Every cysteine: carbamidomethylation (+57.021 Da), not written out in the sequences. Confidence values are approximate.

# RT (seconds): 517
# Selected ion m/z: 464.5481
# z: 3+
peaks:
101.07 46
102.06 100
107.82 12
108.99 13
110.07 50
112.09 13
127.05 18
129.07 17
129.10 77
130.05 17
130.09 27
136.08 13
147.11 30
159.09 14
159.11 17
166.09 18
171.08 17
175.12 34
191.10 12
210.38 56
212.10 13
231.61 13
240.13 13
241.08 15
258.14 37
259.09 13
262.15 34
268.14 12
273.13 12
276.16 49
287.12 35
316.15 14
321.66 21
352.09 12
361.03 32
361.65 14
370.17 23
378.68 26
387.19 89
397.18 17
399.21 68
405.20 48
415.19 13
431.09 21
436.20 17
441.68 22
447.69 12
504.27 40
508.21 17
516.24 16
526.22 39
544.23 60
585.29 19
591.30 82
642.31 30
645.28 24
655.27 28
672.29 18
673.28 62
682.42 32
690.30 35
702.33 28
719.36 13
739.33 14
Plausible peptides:
1. EREEEQSVEEK: high
PTMs: none; Molecular formula: C55H90N16O26; Calculated monoisotopic mass: 1390.6212 Da; Error: +0.9 ppm; Backbone bonds with an ion: 8 of 10; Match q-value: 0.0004; Protein match: Trichohyalin-like isoform X1 (LOC116302387, A0A6P8IMB6); Residues: 2060-2070; Measured neutral mass: 1390.622 Da; Order not fixed by the main ion series: E1-E3
Fragment annotation: Imm-Q (101.07), a1 (102.06), Imm-R-NH3 (112.09), y1-H2O (129.10), y1-NH3 (130.09), y1 (147.11), int(EE-H2O) (241.08), y2-H2O (258.14), int(EE) (259.09), b2-H2O (268.14), y2 (276.16), int(SVE) (316.15), y3-H2O (387.19), b3-H2O (397.18), y3 (405.20), b3 (415.19), y4 (504.27), a4 (516.24), b4-H2O (526.22), b4 (544.23), y5 (591.30), a5 (645.28), b5-H2O (655.27), b5 (673.28), y6-NH3 (702.33), y6 (719.36)

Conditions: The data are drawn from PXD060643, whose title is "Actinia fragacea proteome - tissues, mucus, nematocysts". Sample organism: Actinia fragacea. Sample details: material: nematocysts; extract: SDT buffer protein extract, trypsin digest. The sample was digested using trypsin. The instrument in this experiment was Q Exactive HF.